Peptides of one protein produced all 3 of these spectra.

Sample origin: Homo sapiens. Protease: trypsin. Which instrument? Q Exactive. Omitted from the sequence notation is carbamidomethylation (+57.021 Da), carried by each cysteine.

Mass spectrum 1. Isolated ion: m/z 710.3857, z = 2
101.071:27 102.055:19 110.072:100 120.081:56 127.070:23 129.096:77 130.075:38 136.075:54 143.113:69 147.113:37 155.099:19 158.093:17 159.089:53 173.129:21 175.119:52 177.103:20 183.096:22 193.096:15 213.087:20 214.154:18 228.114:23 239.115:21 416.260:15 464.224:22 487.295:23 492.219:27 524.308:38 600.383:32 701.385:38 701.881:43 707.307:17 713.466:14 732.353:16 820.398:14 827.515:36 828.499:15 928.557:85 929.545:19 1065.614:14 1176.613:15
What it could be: {"(pyro)-QAATHTNIIALQR": "99%"}
Ion assignments:
110.072: Imm-H
928.557: y8
175.119: y1
701.881: p-NH3^2
701.385: p-H2O^2
524.308: y9-H2O^2
827.515: y7
600.383: y5
492.219: b5
101.071: Imm-Q
487.295: y4
464.224: a5
239.115: int. TH
707.307: b7
158.093: y1-NH3
416.260: y3
713.466: y6
820.398: b8
1065.614: y9

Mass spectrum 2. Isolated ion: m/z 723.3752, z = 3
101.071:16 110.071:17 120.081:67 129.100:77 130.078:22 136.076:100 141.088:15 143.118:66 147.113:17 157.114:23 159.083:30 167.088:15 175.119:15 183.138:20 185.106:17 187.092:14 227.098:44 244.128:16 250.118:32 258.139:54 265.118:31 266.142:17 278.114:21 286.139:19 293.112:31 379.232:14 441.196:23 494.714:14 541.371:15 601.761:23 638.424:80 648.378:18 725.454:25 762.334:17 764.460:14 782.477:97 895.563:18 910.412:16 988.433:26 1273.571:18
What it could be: {"YEDKPEPEVDALGSPPALLK": "99%"}
Ion assignments:
136.076: Imm-Y
782.477: y8
638.424: y6
293.112: b2
265.118: a2
988.433: b8
725.454: y7
601.761: b10^2
441.196: int. PEVD
286.139: int. VDA
1273.571: b11
895.563: y9
762.334: b6
147.113: y1
244.128: int. DK
541.371: y5
379.232: int. PPAL
764.460: y8-H2O
494.714: b8^2

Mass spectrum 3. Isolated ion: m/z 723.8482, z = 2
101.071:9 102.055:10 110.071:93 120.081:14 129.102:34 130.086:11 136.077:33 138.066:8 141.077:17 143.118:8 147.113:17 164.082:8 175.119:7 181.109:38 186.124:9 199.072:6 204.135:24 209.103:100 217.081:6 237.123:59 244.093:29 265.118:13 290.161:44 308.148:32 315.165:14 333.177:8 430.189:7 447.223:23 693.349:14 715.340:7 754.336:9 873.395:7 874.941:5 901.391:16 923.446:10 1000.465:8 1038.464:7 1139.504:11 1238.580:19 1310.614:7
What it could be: {"HAVTDTEFVNEGK": "99%"}
Ion assignments:
209.103: b2
110.071: Imm-H
290.161: b3-H2O
181.109: a2
129.102: y1-H2O
244.093: int. NE
204.135: y2
447.223: y4
1238.580: y11
147.113: y1
901.391: b8
120.081: Imm-F
315.165: y3-H2O
693.349: y6
1139.504: y10
130.086: y1-NH3
102.055: Imm-E
923.446: y8
754.336: b7
186.124: y2-H2O
333.177: y3
1000.465: b9
1038.464: y9
715.340: p-NH3^2
430.189: y4-NH3
217.081: int. TD
199.072: int. TD-H2O

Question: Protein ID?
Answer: Very large A-kinase anchor protein (CRYBG3, Q68DQ2).